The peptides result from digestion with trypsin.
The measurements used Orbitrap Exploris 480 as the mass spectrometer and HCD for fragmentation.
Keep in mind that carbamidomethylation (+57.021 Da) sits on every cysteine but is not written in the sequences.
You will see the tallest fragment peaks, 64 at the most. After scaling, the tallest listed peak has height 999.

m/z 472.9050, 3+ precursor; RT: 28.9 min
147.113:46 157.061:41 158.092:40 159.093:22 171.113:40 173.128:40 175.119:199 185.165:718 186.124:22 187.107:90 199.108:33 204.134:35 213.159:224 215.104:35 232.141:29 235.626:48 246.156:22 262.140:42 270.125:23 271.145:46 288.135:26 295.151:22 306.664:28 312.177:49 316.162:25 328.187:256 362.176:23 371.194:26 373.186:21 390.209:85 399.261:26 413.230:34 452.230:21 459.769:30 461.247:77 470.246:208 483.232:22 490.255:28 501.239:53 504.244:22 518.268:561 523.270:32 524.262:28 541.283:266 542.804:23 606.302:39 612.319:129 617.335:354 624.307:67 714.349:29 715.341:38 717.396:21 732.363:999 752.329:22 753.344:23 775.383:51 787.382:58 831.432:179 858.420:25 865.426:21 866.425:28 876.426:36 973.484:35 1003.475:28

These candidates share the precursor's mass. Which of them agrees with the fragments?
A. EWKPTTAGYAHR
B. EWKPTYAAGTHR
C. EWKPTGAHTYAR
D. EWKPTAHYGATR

EWKPTYAAGTHR, candidate B. Matched b and y ions: 7 for A, 12 for B, 7 for C and 6 for D.

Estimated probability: 0.99
Fragment matches:
175.119	y1+
312.177	y2+
413.230	y3+
470.246	y4+
235.626	y4++
612.319	y6+
306.664	y6++
775.383	y7+
973.484	y9+
541.283	b4+
271.145	b4++
876.426	b7+
158.092	y1-NH3+
295.151	y2-NH3+
452.230	y4-H2O+
524.262	y5-NH3+
523.270	b4-H2O+
262.140	b4-H2O++
624.307	b5-H2O+
787.382	b6-H2O+
858.420	b7-H2O+
288.135	a2+
504.244	internal PTYAA
159.093	immonium W